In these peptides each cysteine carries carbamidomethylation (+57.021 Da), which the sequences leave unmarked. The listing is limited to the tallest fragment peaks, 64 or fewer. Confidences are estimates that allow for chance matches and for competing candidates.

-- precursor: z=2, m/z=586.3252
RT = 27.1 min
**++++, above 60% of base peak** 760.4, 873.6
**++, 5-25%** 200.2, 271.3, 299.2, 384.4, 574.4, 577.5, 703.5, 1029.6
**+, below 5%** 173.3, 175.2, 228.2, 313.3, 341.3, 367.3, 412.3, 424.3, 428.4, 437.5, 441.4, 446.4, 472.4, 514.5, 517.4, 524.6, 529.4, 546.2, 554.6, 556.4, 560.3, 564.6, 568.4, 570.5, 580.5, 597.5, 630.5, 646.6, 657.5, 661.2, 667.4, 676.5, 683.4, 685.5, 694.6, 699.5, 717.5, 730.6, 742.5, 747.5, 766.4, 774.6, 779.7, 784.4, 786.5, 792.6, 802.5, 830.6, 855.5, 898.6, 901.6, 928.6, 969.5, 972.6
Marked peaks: [(175.2, "y1"), (200.2, "b3"), (228.2, "y2-H2O"), (271.3, "a4"), (299.2, "b4"), (384.4, "a5"), (412.3, "b5"), (441.4, "a6"), (446.4, "y4"), (517.4, "y5"), (556.4, "y6-H2O"), (574.4, "y6"), (577.5, "p-H2O 2+"), (685.5, "y7-H2O"), (703.5, "y7"), (742.5, "y8-H2O"), (760.4, "y8"), (855.5, "y9-H2O"), (873.6, "y9"), (972.6, "y10"), (1029.6, "y11")]
Candidate: AAGVLGEGATVAR
Est. probability: 0.99
Could also be: none
Molecular formula: C49H86N16O17
Precursor mass error: +0.1 ppm
Cleavages seen: 9 of 12
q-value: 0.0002

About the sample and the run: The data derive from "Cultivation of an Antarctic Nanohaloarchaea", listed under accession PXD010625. Sample conditions: run type: fraction series; organism: Candidatus Nanohaloarchaeum antarcticus with Halorubrum lacusprofundi (enrichment co-culture); material: cells (whole cell protein extract); extract: SDS-PAGE gel slice, in-gel trypsin digest; fraction: gel slice 52-95 kDa. Digest: trypsin. Analysis was carried out on Orbitrap Fusion Lumos. Expect fragment mass errors of up to 0.5 m/z.